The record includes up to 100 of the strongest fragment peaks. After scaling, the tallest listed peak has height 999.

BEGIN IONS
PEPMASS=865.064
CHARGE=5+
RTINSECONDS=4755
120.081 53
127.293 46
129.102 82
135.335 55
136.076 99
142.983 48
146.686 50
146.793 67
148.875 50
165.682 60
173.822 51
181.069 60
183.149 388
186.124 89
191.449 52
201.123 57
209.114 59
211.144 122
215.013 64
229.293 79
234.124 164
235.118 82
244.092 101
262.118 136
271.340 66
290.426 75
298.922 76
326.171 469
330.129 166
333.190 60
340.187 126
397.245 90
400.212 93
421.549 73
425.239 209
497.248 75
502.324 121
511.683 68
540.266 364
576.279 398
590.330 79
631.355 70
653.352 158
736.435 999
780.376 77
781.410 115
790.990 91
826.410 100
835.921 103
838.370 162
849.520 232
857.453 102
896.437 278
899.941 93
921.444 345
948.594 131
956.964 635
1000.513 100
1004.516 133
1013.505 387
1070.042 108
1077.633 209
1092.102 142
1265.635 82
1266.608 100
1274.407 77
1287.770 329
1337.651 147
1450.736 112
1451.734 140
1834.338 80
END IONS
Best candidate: NFGKEPALFAGLDHATGDAIIPIDVDLQDPIEVIPHLIEK, 90%
Chemical formula: C198H310N48O60 | Monoisotopic mass: 4320.2682 Da | Backbone bonds with an ion: 14 of 39 | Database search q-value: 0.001 | Protein match: Prophage bactoprenol glucosyl transferase homolog (yfdH, P77293) | Protein positions: 69-108 | Precursor neutral mass: 4320.284 Da | Residues the ladder does not order: N1-F2, G3-E5, P6-L8, A10-D18, P22-D29, P30-I31, P35-H36, L37-K40
Peak annotations: immonium F = 120.08, y(1)-H2O = 129.10, int. IP-CO = 183.15, int. GK = 186.12, int. IP = 211.14, a(2) = 234.12, int. PH = 235.12, int. QD = 244.09, b(2) = 262.12, int. PID = 326.17, int. DVD = 330.13, int. FGK = 333.19, int. PIE = 340.19, int. PIDV = 425.24, y(4) = 502.32, int. PIDVD = 540.27, b(5) = 576.28, int. PHLIE = 590.33, int. PIDVDL = 653.35, y(6) = 736.44, b(16)-H2O++ = 826.41, y(7) = 849.52, b(8) = 857.45, b(18)++ = 921.44, y(8) = 948.59, b(19)++ = 956.96, b(9) = 1004.52, b(20)++ = 1013.51, b(21)++ = 1070.04, y(9) = 1077.63, y(19)++ = 1092.10, y(11) = 1287.77, b(28)-NH3++ = 1451.73

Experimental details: Source organism: Escherichia coli. Recorded for this sample: run type: fraction series; strain: K12; material: cells; treatment: photo-leucine labelling and in-cell UV crosslinking; dose: 0.75 mM photo-leucine; time: 22 h growth; medium: M9 minimal medium with 0.2% glucose; extract: membrane fraction, crosslinked peptides enriched by SCX and SEC; fraction: SCX18_SEC6. Protease for the digest: trypsin. Instrument of acquisition: Orbitrap Fusion Lumos.